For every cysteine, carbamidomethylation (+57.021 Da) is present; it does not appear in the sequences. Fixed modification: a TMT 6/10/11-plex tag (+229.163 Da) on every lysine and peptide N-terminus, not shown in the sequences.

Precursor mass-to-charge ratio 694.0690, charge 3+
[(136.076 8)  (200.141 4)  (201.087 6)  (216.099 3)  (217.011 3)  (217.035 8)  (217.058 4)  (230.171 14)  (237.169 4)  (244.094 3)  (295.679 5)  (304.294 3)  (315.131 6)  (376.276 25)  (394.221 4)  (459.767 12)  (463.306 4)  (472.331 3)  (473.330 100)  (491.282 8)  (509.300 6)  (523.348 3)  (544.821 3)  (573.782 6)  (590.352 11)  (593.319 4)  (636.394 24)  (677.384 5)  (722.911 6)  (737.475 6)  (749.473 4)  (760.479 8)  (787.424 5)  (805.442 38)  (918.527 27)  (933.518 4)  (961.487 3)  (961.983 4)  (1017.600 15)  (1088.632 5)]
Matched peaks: 376.276 (y1); 473.330 (y2); 237.169 (y2++); 636.394 (y3); 749.473 (y4); 491.282 (b2); 590.352 (b3); 677.384 (b4); 805.442 (b5); 918.527 (b6); 1017.600 (b7); 1088.632 (b8); 201.087 (int AE); 216.099 (int SQ); 244.094 (int EN); 315.131 (int AEN); 136.076 (imm. Y); 230.171 (whole tag)
Best match: NFVSQIVAENLYPK
Confidence: 99%
Competing matches: none
Mods: only the fixed ones | Explained intensity: 74% | Source protein: Torsin (Tor1b, A6JU10) | Residues: 116-129 | Species: Rattus norvegicus | Observed mass: 2079.185 Da | Order not fixed by the main ion series: N1-F2, E9-N10

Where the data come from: Origin (species): Rattus norvegicus. Experimental condition: material: adenohypophysis; multiplexed conditions: negative control and GnRH (gonadorelin) treated. Proteolytic enzyme: trypsin. Acquired on Q Exactive HF with HCD.